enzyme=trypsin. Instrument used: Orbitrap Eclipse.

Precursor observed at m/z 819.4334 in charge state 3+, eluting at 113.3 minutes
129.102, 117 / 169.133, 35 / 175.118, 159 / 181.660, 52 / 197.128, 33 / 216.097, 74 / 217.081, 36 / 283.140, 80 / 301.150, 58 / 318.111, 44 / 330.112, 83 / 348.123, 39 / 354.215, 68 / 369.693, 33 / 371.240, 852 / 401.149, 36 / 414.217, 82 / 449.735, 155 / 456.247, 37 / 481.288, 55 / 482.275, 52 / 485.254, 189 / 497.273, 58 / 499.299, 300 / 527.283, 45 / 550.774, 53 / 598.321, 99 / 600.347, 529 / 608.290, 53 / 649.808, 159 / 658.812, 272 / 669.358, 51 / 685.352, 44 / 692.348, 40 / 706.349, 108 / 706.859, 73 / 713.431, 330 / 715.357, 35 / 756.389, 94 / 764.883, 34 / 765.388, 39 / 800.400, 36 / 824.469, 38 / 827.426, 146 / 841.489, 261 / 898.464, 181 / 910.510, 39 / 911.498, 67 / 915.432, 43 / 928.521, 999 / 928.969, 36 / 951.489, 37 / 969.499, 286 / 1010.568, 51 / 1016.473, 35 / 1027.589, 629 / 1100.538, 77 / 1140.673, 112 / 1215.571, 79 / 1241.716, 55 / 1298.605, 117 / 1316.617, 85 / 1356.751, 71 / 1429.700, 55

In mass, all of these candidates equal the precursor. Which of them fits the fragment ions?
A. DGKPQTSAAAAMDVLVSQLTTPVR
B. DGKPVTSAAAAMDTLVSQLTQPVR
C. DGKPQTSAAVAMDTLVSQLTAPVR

Answer: B
In terms of matched b and y ions, the counts are 3 for A, 32 for B and 3 for C.

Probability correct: 99%
What each peak is: 175.118 -> y1, 371.240 -> y3, 499.299 -> y4, 600.347 -> y5, 713.431 -> y6, 841.489 -> y7, 928.521 -> y8, 1027.589 -> y9, 1140.673 -> y10, 1241.716 -> y11, 1356.751 -> y12, 301.150 -> b3, 497.273 -> b5, 598.321 -> b6, 685.352 -> b7, 756.389 -> b8, 827.426 -> b9, 414.217 -> b9++, 898.464 -> b10, 449.735 -> b10++, 969.499 -> b11, 485.254 -> b11++, 1100.538 -> b12, 550.774 -> b12++, 1215.571 -> b13, 608.290 -> b13++, 1316.617 -> b14, 658.812 -> b14++, 1429.700 -> b15, 715.357 -> b15++, 764.883 -> b16++, 928.969 -> b19++, 354.215 -> y3-NH3, 481.288 -> y4-H2O, 482.275 -> y4-NH3, 824.469 -> y7-NH3, 910.510 -> y8-H2O, 911.498 -> y8-NH3, 456.247 -> y8-NH3++, 1010.568 -> y9-NH3, 283.140 -> b3-H2O, 369.693 -> b8-H2O++, 951.489 -> b11-H2O, 1298.605 -> b14-H2O, 649.808 -> b14-H2O++, 706.349 -> b15-H2O++, 169.133 -> internal-PV-CO, 197.128 -> internal-PV, 216.097 -> internal-SQ, 217.081 -> internal-DT, 318.111 -> internal-AMD, 330.112 -> internal-MDT-H2O, 348.123 -> internal-MDT, 527.283 -> internal-PVTSAA, 765.388 -> b16++ M+1